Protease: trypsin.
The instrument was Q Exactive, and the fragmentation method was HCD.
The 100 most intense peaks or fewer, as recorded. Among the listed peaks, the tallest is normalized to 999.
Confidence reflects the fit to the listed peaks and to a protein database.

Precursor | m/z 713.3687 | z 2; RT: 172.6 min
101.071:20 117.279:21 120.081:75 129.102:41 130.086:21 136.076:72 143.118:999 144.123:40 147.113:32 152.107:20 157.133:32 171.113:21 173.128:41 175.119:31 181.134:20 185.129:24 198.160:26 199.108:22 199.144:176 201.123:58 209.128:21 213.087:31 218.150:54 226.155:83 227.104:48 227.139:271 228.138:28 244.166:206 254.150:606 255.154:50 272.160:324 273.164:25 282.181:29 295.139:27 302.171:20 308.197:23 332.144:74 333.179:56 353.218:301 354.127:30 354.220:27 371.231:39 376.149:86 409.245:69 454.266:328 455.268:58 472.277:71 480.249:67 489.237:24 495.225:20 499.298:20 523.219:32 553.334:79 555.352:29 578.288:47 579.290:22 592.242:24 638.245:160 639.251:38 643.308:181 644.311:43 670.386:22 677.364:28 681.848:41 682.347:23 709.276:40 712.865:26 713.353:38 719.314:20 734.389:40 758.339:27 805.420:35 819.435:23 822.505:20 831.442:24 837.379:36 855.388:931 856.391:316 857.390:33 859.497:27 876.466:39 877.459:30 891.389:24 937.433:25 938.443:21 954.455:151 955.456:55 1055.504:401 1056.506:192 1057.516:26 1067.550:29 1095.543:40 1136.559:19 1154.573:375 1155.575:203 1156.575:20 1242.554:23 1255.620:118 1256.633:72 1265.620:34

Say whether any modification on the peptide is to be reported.
The answer is yes: carbamidomethylation on the N-terminus.

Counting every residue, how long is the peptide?
Peptide length = 12 residues.

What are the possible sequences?
  [+57.0215]-LTVTVPDYFDAK - probable

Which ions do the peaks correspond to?
- F immonium, 120.081
- y_1-H2O, 129.102
- y_1-NH3, 130.086
- Y immonium, 136.076
- a_1, 143.118
- a_1 isotope, 144.123
- y_1, 147.113
- b_1, 171.113
- y_2-NH3, 201.123
- internal-PD, 213.087
- y_2, 218.150
- a_2, 244.166
- b_2-H2O, 254.150
- b_2-H2O isotope, 255.154
- b_2, 272.160
- b_2 isotope, 273.164
- internal-TVT, 302.171
- y_3, 333.179
- b_3-H2O, 353.218
- b_3-H2O isotope, 354.220
- b_3, 371.231
- internal-PDY, 376.149
- b_4-H2O, 454.266
- b_4-H2O isotope, 455.268
- b_4, 472.277
- y_4, 480.249
- internal-PDYF, 523.219
- b_5-H2O, 553.334
- internal-PDYFD, 638.245
- internal-PDYFD isotope, 639.251
- y_5, 643.308
- y_5 isotope, 644.311
- y_6, 758.339
- y_7-H2O, 837.379
- y_7, 855.388
- y_7 isotope, 856.391
- y_7 2nd isotope, 857.390
- y_8-NH3, 937.433
- y_8-NH3 isotope, 938.443
- y_8, 954.455
- y_8 isotope, 955.456
- y_9, 1055.504
- y_9 isotope, 1056.506
- y_9 2nd isotope, 1057.516
- y_10-H2O, 1136.559
- y_10, 1154.573
- y_10 isotope, 1155.575
- y_10 2nd isotope, 1156.575
- y_11, 1255.620
- y_11 isotope, 1256.633

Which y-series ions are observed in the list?
y1, y2, y3, y4, y5, y6, y7, y8, y9, y10 and y11.

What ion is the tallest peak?
m/z 143.118 represents a_1, namely the first residue (L), charge 1+, minus CO.